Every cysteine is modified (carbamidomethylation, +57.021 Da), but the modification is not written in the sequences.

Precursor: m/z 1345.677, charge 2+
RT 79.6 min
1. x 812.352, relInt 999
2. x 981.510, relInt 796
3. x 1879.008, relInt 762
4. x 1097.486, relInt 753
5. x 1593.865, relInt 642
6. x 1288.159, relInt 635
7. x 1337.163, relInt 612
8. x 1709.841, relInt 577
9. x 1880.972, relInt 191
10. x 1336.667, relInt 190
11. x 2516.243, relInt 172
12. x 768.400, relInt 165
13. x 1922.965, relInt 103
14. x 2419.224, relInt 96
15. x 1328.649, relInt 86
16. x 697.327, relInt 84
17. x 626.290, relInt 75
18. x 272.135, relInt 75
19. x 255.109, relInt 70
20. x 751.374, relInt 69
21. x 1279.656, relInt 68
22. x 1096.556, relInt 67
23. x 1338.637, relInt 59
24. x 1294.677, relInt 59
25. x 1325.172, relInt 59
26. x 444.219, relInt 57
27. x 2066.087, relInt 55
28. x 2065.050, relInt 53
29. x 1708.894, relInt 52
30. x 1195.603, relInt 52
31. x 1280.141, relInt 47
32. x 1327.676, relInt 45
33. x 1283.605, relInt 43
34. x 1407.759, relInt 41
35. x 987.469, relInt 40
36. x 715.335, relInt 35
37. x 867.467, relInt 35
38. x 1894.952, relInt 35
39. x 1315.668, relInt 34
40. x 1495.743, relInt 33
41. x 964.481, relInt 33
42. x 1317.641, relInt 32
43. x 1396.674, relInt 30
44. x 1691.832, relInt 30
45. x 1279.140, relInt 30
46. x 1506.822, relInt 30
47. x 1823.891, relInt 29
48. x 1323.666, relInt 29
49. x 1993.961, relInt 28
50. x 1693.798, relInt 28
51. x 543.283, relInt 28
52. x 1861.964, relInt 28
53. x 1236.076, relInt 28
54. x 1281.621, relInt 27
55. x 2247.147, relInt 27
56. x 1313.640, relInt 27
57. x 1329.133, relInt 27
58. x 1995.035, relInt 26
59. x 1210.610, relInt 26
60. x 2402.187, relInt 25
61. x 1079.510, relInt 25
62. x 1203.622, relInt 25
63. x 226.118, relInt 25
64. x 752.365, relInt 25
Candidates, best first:
- DRPQEADGIDSVIVVDNVPQVGPDR	99%
PTMs: none
Theoretical neutral mass: 2689.3307 Da
Matched intensity: 89%
Backbone bonds with an ion: 18 of 24
Source protein: Eukaryotic translation initiation factor 3 subunit B (EIF3B, P55884)
Position in protein: 175-199
Protein's organism: Homo sapiens
Neutral mass: 2689.339 Da
Annotation: 812.352 -> b7; 981.510 -> y9; 1879.008 -> y18; 1097.486 -> b10; 1593.865 -> y15; 1288.159 -> y24(2+); 1337.163 -> precursor-NH3(2+); 1709.841 -> b16; 1336.667 -> precursor-H2O(2+); 2516.243 -> b24; 768.400 -> y7; 1922.965 -> b18; 2419.224 -> y23; 697.327 -> b6; 626.290 -> b5; 272.135 -> b2; 255.109 -> b2-NH3; 751.374 -> y7-NH3; 1279.656 -> y24-NH3(2+); 1096.556 -> y10; 1294.677 -> y12; 444.219 -> y4; 2065.050 -> y20; 1708.894 -> y16; 1195.603 -> y11; 1283.605 -> b12; 1407.759 -> y13; 867.467 -> y8; 1894.952 -> a18; 1495.743 -> b14; 964.481 -> y9-NH3; 1396.674 -> b13; 1691.832 -> b16-H2O; 1279.140 -> y24-H2O(2+); 1506.822 -> y14; 1823.891 -> b17; 543.283 -> y5; 1861.964 -> y18-NH3; 2247.147 -> b21; 2402.187 -> y23-NH3; 1079.510 -> y10-NH3; 226.118 -> internal-PQ

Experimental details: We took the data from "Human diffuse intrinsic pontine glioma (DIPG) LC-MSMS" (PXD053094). Species sampled: Homo sapiens. The sample: material: anti-Flag immunoprecipitate from whole-cell lysate; extract: Flag affinity pull-down, SDS-PAGE gel bands. Peptides were produced with trypsin as the protease. Recorded with HCD fragmentation (instrument: Q Exactive HF).